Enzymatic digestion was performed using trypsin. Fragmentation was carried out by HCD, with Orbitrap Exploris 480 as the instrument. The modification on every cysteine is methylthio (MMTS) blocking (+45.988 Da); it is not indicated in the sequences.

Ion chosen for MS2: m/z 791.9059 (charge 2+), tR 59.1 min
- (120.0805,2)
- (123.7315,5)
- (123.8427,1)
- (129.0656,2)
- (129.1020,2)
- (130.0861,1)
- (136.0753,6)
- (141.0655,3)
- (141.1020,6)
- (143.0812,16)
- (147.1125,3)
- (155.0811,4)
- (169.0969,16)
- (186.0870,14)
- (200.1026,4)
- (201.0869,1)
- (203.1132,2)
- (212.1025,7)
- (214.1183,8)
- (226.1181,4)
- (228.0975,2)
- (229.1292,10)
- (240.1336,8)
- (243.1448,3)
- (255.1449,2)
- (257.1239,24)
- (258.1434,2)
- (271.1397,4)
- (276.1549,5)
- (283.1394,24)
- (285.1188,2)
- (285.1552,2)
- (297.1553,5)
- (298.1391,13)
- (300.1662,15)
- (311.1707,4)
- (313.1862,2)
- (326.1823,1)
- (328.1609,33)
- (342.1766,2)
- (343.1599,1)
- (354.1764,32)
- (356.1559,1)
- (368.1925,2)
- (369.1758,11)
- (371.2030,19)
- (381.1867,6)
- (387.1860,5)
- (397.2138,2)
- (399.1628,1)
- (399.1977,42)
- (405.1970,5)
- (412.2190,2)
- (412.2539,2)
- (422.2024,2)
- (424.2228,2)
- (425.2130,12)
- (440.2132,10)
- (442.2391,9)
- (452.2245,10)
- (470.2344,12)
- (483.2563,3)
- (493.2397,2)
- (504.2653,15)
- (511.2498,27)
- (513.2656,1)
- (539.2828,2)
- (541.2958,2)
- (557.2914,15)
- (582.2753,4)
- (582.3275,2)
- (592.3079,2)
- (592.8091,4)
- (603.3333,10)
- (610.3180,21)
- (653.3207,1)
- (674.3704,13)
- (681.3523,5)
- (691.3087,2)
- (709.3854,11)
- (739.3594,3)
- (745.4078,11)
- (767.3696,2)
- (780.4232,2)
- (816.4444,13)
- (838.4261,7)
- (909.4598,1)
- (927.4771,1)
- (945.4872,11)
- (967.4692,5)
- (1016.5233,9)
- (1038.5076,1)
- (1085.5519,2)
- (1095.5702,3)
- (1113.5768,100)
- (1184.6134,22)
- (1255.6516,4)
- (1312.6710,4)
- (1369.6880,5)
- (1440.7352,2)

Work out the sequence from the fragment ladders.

For precursor m/z 791.9059 and charge 2+: neutral mass 1581.797 Da.

Take water plus a proton (19.018) as the start and read the y series from the C-terminus:
y1 147.1125: +128.0947 = K
y2 276.1549: +129.0424 = E
y3 405.1970: +129.0421 = E
y4 504.2653: +99.0683 = V
y5 603.3333: +99.0680 = V
y6 674.3704: +71.0371 = A
y7 745.4078: +71.0374 = A
y8 816.4444: +71.0366 = A
y9 945.4872: +129.0428 = E
y10 1016.5233: +71.0361 = A
y11 1113.5768: +97.0535 = P
y12 1184.6134: +71.0366 = A
y13 1255.6516: +71.0382 = A
y14 1312.6710: +57.0194 = G
y15 1369.6880: +57.0170 = G
y16 1440.7352: +71.0472 = A
The gap from the last y ion to the whole peptide (MH+) is 142.07, which corresponds to a gap consistent with A + A

Reading from the N-terminal end, the b series starts at a proton (1.007):
b2 143.0812: +142.0739 = a gap consistent with A + A
b3 214.1183: +71.0371 = A
b4 271.1397: +57.0214 = G
b5 328.1609: +57.0212 = G
b6 399.1977: +71.0368 = A
b7 470.2344: +71.0367 = A
b ion 767.3696: +297.1352 = an unassigned stretch

The steps fix <gap 142.0739>AGGAAPAEAAAVVEEK, where a mass stands for residues that they leave open.

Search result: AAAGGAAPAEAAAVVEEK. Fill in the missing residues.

AA weighs 142.074, for the gap of 142.0739.
Total: 1581.800 Da calculated, 1581.797 Da from the precursor.

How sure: 99%
Fragment assignments: 129.07: int. AG; 129.10: y1-H2O; 130.09: y1-NH3; 141.10: int. AP-CO; 143.08: b2; 147.11: y1; 169.10: int. AP; 186.09: int. AGG; 200.10: int. AAG; 201.09: int. AE; 214.12: b3; 240.13: int. AAP; 243.14: a4; 257.12: int. AAGG; 258.14: y2-H2O; 271.14: b4; 276.15: y2; 297.16: int. GAAP; 298.14: int. PAE; 300.17: a5; 311.17: int. AAPA; 313.19: int. AAAV; 328.16: b5; 343.16: int. AEAA; 369.18: int. APAE; 371.20: a6; 381.19: b6-H2O; 387.19: y3-H2O; 399.20: b6; 405.20: y3; 440.21: int. PAEAA; 442.24: a7; 452.22: b7-H2O; 470.23: b7; 504.27: y4; 511.25: int. PAEAAA; 557.29: y11++; 592.81: y12++; 603.33: y5; 674.37: y6; 745.41: y7; 767.37: b10; 816.44: y8; 927.48: y9-H2O; 945.49: y9; 1016.52: y10; 1095.57: y11-H2O; 1113.58: y11; 1184.61: y12; 1255.65: y13; 1312.67: y14; 1369.69: y15; 1440.74: y16